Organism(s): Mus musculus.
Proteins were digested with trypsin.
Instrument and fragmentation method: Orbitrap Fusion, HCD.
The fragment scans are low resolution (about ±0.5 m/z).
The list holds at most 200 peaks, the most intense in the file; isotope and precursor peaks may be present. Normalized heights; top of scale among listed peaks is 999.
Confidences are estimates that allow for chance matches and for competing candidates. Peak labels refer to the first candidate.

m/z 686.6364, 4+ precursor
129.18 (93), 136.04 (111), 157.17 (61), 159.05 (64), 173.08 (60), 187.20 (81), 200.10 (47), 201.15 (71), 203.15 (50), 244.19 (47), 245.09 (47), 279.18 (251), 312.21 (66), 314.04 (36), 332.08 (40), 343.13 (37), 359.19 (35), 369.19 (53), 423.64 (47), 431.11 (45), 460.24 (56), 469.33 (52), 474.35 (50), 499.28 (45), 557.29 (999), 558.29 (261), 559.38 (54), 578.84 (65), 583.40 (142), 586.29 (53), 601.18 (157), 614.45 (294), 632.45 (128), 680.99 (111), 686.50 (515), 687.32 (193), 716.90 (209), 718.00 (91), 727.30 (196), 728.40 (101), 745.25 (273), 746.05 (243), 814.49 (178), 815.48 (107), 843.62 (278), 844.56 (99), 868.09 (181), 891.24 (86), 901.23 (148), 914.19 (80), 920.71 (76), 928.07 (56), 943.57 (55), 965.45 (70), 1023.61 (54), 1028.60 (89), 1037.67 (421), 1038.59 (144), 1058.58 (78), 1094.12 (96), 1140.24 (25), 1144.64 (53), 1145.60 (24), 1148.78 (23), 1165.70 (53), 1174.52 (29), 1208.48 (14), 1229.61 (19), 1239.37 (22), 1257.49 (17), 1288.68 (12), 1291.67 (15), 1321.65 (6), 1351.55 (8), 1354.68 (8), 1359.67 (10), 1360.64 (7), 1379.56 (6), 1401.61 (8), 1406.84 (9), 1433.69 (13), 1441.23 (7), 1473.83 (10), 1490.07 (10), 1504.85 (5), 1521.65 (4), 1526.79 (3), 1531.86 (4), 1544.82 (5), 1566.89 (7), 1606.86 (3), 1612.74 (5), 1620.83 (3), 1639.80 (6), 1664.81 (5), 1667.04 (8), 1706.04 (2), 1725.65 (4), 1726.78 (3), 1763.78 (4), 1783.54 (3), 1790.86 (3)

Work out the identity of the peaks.
359.19 -> y(3) +AIR, 460.24 -> y(4) +T, 557.29 -> y(5) +P, 279.18 -> y(5)^2+, 727.30 -> y(7) +GI, 814.49 -> y(8) +S, 943.57 -> y(9) +E, 1058.58 -> y(10) +D, 1144.64 -> y(22)^2+, 1165.70 -> b(10), 583.40 -> b(10)^2+, 716.90 -> b(13)^2+ +PGI, 745.25 -> b(14)^2+ +G, 843.62 -> b(16)^2+ +PV, 901.23 -> b(17)^2+ +D, 601.18 -> b(17)^3+, 965.45 -> b(18)^2+ +E, 1037.67 -> b(20)^2+ +SG, 1094.12 -> b(21)^2+ +I, 157.17 -> y(1)-H2O, 1028.60 -> b(20)-H2O^2+, 136.04 -> Imm-Y, 558.29 -> y(5) isotope, 728.40 -> y(7) isotope, 815.48 -> y(8) isotope

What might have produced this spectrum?
RVTVIKAPHYPGIGPVDESGIPTAIR (almost certain)

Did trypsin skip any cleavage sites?
2, C-terminal to R1 and K6.